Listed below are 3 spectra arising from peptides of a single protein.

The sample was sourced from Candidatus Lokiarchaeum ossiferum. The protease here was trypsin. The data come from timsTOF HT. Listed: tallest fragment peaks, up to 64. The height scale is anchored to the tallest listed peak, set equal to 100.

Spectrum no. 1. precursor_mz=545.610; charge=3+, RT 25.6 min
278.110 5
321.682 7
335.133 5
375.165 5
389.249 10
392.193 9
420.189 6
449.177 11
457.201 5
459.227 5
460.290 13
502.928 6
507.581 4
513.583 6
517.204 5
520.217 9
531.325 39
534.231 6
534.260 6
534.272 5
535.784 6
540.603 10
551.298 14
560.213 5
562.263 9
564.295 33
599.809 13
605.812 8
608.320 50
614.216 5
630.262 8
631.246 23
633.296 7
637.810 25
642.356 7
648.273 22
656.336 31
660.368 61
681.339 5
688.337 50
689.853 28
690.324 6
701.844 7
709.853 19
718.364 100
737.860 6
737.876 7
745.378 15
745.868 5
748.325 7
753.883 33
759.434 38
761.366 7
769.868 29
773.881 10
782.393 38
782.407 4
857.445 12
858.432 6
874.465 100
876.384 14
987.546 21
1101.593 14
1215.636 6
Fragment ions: 389.25 -> y3; 460.29 -> y4; 531.33 -> y5; 660.37 -> y6; 759.43 -> y7; 874.47 -> y8; 987.55 -> y9; 1101.59 -> y10; 551.30 -> y10++; 1215.64 -> y11; 608.32 -> y11++; 689.85 -> y12++; 718.36 -> y13++; 753.88 -> y14++; 502.93 -> y14+++; 782.39 -> y15++; 420.19 -> b5; 534.23 -> b6; 648.27 -> b7; 761.37 -> b8; 876.38 -> b9; 642.36 -> y6-H2O; 321.68 -> y6-H2O++; 857.45 -> y8-NH3; 599.81 -> y11-NH3++; 681.34 -> y12-NH3++; 709.85 -> y13-NH3++; 745.38 -> y14-NH3++; 773.88 -> y15-NH3++; 517.20 -> b6-NH3; 630.26 -> b7-H2O; 631.25 -> b7-NH3; 392.19 -> a5; 335.13 -> int. GYN; 449.18 -> int. GYNN
Putative peptide: AGAGYNNIDVEAANKK - 0.99

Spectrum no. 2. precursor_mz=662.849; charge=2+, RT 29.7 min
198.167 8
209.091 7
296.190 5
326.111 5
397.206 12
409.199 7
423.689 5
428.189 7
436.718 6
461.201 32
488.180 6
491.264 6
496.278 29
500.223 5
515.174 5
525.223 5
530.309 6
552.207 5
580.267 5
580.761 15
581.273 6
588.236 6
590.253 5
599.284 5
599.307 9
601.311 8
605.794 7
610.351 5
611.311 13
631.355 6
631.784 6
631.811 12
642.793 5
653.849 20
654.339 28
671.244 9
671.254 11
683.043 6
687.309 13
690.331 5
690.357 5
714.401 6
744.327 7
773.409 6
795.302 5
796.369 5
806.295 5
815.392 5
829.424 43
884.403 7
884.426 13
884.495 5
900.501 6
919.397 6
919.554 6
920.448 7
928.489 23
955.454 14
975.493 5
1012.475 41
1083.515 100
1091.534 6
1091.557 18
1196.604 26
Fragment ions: 397.21 -> y3; 496.28 -> y4; 611.31 -> y5; 884.43 -> y7; 955.45 -> y8; 1012.48 -> y9; 1083.52 -> y10; 1196.60 -> y11; 601.31 -> b6; 714.40 -> b7; 829.42 -> b8; 928.49 -> b9; 1091.56 -> b10; 581.27 -> b11-NH3++; 900.50 -> a9; 653.85 -> precursor-H2O++; 654.34 -> precursor-NH3++
Putative peptide: KIAGAC(+57.02)IDVYSK - 0.99

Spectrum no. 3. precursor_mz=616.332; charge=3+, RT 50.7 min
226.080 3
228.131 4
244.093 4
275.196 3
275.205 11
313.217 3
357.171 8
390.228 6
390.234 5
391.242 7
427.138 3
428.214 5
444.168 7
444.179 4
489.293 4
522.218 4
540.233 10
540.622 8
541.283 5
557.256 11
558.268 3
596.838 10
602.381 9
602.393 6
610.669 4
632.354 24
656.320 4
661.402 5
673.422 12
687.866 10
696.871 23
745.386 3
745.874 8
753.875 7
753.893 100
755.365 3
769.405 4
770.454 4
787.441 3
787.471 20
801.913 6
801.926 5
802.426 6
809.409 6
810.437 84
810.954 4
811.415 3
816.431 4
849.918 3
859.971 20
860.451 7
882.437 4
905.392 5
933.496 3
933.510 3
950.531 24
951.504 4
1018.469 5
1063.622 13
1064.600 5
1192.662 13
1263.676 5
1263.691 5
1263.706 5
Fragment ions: 275.21 -> y2; 390.23 -> y3; 602.38 -> y5; 673.42 -> y6; 787.47 -> y7; 950.53 -> y8; 1063.62 -> y9; 1192.66 -> y10; 596.84 -> y10++; 1263.69 -> y11; 632.35 -> y11++; 696.87 -> y12++; 753.89 -> y13++; 810.44 -> y14++; 540.62 -> y14+++; 859.97 -> y15++; 228.13 -> b3; 770.45 -> y7-NH3; 933.51 -> y8-NH3; 687.87 -> y12-H2O++; 745.39 -> y13-NH3++; 801.93 -> y14-NH3++; 610.67 -> precursor-NH3+++; 226.08 -> int. NE-H2O; 244.09 -> int. NE; 428.21 -> int. INEA; 802.43 -> y14-NH3++ iso1
Putative peptide: GAVINEAELYNALVDKK - 0.99

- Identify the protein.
  Glyoxylate reductase (NEF87_002044, A0ABY6HQJ2).

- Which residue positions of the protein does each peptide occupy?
  AGAGYNNIDVEAANKK (75-90), GAVINEAELYNALVDKK (237-253), KIAGACIDVYSK (253-264).

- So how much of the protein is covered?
  44 of 325 residues covered (14%).